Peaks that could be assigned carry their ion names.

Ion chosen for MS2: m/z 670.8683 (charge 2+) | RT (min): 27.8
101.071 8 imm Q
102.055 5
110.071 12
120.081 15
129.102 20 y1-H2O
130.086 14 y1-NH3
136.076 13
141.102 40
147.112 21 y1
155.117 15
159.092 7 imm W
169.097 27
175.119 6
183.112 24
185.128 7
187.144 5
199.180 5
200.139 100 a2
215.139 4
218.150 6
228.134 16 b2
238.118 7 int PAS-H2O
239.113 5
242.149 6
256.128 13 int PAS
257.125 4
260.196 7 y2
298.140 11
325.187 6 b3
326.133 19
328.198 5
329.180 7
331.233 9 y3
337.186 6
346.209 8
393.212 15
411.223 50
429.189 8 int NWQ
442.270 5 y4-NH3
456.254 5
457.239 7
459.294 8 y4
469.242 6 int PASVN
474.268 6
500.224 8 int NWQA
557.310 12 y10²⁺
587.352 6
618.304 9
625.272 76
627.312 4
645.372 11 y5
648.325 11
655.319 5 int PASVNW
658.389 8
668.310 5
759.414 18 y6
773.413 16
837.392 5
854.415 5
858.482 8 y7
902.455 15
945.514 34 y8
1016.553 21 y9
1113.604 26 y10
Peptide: NLPASVNWQALK [almost certain, 99%]
Modified residues: none
Calculated monoisotopic mass: 1339.7248 Da
Matched intensity: 44%
Order not fixed by the main ion series: N1-L2

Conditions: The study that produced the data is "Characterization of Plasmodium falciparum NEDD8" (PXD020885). The material is from Saccharomyces cerevisiae. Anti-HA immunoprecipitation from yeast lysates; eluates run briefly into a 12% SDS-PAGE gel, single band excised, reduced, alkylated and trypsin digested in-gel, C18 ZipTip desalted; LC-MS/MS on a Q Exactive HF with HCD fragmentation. The sample: strain: BY4741; material: anti-HA immunoprecipitate of cell lysate; genotype: rub1 deletion expressing HA-tagged yeast Rub1; treatment: anti-HA immunoprecipitation; medium: YPD; extract: in-gel tryptic digest. Protein cleavage by trypsin. The instrument was Q Exactive HF, and the fragmentation method was HCD.